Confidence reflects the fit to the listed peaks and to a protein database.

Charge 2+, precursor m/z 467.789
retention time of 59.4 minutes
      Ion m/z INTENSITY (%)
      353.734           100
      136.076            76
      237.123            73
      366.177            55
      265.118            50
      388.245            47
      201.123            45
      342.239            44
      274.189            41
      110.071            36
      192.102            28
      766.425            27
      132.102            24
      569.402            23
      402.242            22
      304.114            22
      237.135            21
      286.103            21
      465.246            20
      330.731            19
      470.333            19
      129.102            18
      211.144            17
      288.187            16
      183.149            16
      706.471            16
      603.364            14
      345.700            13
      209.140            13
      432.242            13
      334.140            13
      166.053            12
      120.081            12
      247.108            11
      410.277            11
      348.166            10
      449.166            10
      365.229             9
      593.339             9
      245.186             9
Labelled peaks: 110.071: Imm-H | 132.102: y1 | 183.149: internal PL-CO | 201.123: a2 | 209.140: internal HV-CO | 211.144: internal PL | 237.135: internal HV | 245.186: y2 | 342.239: y3 | 345.700: b6 2+ | 348.166: b3-H2O | 353.734: y6 2+ | 365.229: internal HVK | 366.177: b3 | 402.242: b7 2+ | 410.277: y7 2+ | 465.246: b4 | 470.333: y4 | 569.402: y5 | 593.339: b5
Peptide matches: {"DLHVKPLL": 0.99}
Monoisotopic mass: 933.5648 Da
Intensity explained: 49%
Cleavages seen: 7 of 7
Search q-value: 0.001
Observed mass: 933.563 Da
Order not fixed by the main ion series: none

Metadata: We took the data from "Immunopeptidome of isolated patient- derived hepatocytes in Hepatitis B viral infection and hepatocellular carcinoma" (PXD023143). Source species: Homo sapiens. Sample conditions: extract: HLA-I bound peptides (immunoprecipitation). Protease: none. Fragmentation by HCD; spectra measured on Orbitrap Fusion Lumos.